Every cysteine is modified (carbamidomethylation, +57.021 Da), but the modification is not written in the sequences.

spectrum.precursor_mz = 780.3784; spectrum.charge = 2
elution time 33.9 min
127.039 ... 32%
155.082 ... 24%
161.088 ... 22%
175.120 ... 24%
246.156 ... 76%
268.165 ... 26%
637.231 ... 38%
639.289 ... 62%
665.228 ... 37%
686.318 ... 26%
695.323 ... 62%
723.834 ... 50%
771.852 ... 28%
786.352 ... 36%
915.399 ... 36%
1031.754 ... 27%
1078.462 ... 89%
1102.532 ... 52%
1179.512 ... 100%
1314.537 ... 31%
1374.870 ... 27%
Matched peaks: 175.12: y1 +R, 246.16: y2 +A, 786.35: y7, 915.40: y8 +E, 1078.46: y9 +Y, 1179.51: y10 +T, 695.32: y12++ +PL, 723.83: y13++ +G, 268.17: b3 +LGP, 686.32: y12-H2O++, 771.85: precursor-NH3++, 155.08: int. GP
Peptide candidates:
1. LGPLTYENSHSDAR: 99%
Modified residues: none | Precursor error: +3.0 ppm | Backbone bonds with an ion: 9 of 13 | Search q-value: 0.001 | Protein's organism: Aspergillus oryzae

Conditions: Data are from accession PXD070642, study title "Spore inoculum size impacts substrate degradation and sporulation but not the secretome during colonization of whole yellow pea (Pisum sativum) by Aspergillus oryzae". The study's record names Lathyrus oleraceus and Aspergillus oryzae RIB40. The proteins were cleaved with trypsin. Note that the instrument was Orbitrap Exploris 480.